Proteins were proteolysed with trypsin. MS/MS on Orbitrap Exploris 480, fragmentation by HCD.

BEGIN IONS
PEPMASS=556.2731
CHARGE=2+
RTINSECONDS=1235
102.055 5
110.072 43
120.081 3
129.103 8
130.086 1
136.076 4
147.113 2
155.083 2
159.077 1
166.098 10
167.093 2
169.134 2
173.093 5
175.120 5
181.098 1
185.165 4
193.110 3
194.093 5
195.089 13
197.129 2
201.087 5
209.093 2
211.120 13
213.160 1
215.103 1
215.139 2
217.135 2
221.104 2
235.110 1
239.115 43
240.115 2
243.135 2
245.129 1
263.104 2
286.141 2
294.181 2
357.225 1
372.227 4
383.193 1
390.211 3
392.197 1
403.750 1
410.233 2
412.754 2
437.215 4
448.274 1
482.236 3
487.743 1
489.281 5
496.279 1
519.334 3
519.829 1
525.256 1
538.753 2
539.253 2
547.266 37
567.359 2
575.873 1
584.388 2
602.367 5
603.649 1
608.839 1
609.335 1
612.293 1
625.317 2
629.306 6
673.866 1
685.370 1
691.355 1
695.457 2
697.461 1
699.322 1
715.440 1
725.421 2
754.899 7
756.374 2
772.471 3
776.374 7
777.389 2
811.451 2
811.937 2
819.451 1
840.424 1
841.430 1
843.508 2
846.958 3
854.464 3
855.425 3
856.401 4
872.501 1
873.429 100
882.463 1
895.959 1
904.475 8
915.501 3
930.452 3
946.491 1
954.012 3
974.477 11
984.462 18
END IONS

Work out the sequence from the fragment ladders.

The precursor ion at m/z 556.2731 carries charge 2+, so its neutral mass is 1110.532 Da.

y-ion series, C-terminus onward, starting at 19.018 (water plus a proton):
y1 175.120: +156.102 = R
y(n) 482.236: +307.116 = a gap, not read here
y(n) 629.306: +147.070 = F
y(n) 776.374: +147.068 = F
y(n) 873.429: +97.055 = P
y(n) 974.477: +101.048 = T
Mass difference, last y ion to MH+: 137.06 = H

So far the sequence reads HTPFF(307.116 Da)R, with masses in place of the unread parts.

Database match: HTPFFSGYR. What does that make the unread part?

307.116: SGY, 307.117 by calculation
Peptide mass: 1110.525 Da (calculated).

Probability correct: 99%
Ion assignments: [(110.072, "imm. H"), (120.081, "imm. F"), (136.076, "imm. Y"), (175.120, "y1+"), (211.120, "a2+"), (217.135, "int. PF-CO"), (221.104, "b2-H2O+"), (235.110, "int. FS"), (239.115, "b2+"), (245.129, "int. PF"), (392.197, "int. PFF"), (437.215, "y7++"), (482.236, "y4+"), (487.743, "y8++"), (547.266, "parent-H2O++"), (612.293, "b5-H2O+"), (629.306, "y5+"), (699.322, "b6-H2O+"), (776.374, "y6+"), (855.425, "y7-H2O+"), (856.401, "y7-NH3+"), (873.429, "y7+"), (974.477, "y8+")]